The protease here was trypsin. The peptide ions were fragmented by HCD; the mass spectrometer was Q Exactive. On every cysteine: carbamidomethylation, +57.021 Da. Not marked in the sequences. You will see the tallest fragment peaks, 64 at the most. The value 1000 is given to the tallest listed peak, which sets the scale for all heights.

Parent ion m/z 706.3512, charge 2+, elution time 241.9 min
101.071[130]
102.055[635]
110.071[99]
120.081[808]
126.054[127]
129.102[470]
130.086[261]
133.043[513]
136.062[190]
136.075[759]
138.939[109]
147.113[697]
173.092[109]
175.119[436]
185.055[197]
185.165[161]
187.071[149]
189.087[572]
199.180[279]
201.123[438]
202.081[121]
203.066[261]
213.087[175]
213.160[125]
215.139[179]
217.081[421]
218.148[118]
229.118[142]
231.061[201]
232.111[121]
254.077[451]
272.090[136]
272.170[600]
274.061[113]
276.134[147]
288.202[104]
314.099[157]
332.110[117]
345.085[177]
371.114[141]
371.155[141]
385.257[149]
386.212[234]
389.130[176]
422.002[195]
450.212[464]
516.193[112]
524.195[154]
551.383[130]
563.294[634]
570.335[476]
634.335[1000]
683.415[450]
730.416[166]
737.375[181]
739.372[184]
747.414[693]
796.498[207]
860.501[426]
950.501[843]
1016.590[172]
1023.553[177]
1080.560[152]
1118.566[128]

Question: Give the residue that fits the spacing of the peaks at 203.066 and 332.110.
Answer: The gap equals 129.044 and corresponds to glutamate (E), which has a residue mass of 129.043.

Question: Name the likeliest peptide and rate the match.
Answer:
1. DSEGYLLALGM(+15.99)AR (confident, 99%)

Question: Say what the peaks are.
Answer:
y1: 175.12
y4: 450.21
y5: 563.29
y6: 634.34
y7: 747.41
y8: 860.50
y9: 1023.55
b2: 203.07
b3: 332.11
b4: 389.13
y4-CH4SO: 386.21
y6-CH4SO: 570.34
y7-CH4SO: 683.42
y8-CH4SO: 796.50
y10-CH4SO: 1016.59
b2-H2O: 185.06
b3-H2O: 314.10
b4-H2O: 371.11
imm(E): 102.06
imm(Y): 136.08

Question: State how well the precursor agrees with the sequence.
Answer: The m/z calculates to 706.3479, so the error is +4.6 ppm.